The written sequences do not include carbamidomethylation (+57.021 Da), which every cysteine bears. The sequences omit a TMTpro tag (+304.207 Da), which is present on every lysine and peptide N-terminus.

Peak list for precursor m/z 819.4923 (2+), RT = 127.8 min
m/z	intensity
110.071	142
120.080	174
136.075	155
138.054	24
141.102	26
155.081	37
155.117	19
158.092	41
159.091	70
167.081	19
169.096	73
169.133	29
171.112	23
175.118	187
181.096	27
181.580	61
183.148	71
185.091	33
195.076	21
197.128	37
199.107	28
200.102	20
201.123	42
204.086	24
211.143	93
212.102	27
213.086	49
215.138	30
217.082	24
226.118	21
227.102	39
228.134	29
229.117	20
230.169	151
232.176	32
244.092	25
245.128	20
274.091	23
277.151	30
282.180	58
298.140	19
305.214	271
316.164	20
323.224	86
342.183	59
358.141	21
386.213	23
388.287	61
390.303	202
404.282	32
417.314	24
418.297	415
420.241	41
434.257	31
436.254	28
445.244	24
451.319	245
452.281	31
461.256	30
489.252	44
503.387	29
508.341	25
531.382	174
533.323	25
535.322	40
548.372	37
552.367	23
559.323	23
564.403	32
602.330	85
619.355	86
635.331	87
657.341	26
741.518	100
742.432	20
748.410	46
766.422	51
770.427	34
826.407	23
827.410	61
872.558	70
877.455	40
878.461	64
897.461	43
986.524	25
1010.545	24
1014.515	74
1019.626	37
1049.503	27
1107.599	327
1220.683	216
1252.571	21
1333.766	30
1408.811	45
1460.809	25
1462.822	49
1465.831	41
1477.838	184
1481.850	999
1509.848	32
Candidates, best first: {"ILPIMFPALYR": "firm"}
Elemental formula: C74[13C]7H129N15[15N]2O16S | Calculated monoisotopic mass: 1636.9699 Da | Share of listed intensity explained: 41% | Source protein: Serine/threonine-protein phosphatase 2A 56 kDa regulatory subunit (Ppp2r5d, Q7TNL5) | Position in protein: 435-445 | Taxon: Mus musculus | Order not fixed by the main ion series: P7-Y10
What each peak is: {"120.080": "imm(F)", "136.075": "imm(Y)", "158.092": "y1-NH3", "175.118": "y1", "282.180": "internal PAL", "305.214": "whole tag", "316.164": "internal FPA", "342.183": "internal PIM", "390.303": "a1", "418.297": "b1", "445.244": "internal PALY", "489.252": "internal PIMF", "503.387": "a2", "531.382": "b2", "602.330": "y5-NH3", "619.355": "y5", "657.341": "internal PIMFPA", "741.518": "b4", "766.422": "y6", "872.558": "b5", "897.461": "y7", "1010.545": "y8", "1019.626": "b6", "1107.599": "y9", "1220.683": "y10"}

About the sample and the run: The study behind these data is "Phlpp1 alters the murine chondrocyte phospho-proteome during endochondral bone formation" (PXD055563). The sample originates from Mus musculus. Recorded for this sample: material: chondrocytes; extract: total protein (unenriched); fraction: 02. The enzyme used for digestion was trypsin. Acquisition was done on Orbitrap Fusion Lumos.